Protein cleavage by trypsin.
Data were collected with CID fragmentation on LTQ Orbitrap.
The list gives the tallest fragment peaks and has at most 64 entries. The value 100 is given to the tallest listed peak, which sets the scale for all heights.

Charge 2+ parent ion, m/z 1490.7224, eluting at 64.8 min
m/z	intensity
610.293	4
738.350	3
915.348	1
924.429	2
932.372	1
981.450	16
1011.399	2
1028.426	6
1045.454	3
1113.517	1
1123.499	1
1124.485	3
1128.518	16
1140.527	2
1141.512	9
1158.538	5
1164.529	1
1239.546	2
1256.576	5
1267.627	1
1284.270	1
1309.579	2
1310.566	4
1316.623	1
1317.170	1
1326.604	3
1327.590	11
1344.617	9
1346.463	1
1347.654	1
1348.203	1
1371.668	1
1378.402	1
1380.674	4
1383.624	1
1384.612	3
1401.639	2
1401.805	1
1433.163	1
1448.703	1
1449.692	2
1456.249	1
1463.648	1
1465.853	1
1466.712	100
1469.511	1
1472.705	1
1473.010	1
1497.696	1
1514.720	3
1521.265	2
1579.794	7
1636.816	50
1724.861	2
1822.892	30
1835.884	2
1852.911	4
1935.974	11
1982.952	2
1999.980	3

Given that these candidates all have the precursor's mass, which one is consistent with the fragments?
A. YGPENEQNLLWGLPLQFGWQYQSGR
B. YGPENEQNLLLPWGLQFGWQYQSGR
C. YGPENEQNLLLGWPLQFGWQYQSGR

A

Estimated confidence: 99%
Identified fragments:
m/z 610.293: y5
m/z 738.350: y6
m/z 915.348: b8-NH3
m/z 924.429: y7
m/z 932.372: b8
m/z 981.450: y8
m/z 1028.426: b9-NH3
m/z 1045.454: b9
m/z 1128.518: y9
m/z 1140.527: b10-H2O
m/z 1141.512: b10-NH3
m/z 1158.538: b10
m/z 1239.546: y10-NH3
m/z 1256.576: y10
m/z 1267.627: y21^2
m/z 1316.623: a11
m/z 1326.604: b11-H2O
m/z 1327.590: b11-NH3
m/z 1344.617: b11
m/z 1371.668: y23-H2O^2
m/z 1380.674: y23^2
m/z 1383.624: b12-H2O
m/z 1384.612: b12-NH3
m/z 1401.639: b12
m/z 1448.703: y12-H2O
m/z 1449.692: y12-NH3
m/z 1466.712: y12
m/z 1497.696: b13-NH3
m/z 1514.720: b13
m/z 1579.794: y13
m/z 1636.816: y14
m/z 1724.861: b15
m/z 1822.892: y15
m/z 1835.884: b16-NH3
m/z 1852.911: b16
m/z 1935.974: y16
m/z 1982.952: b17-NH3
m/z 1999.980: b17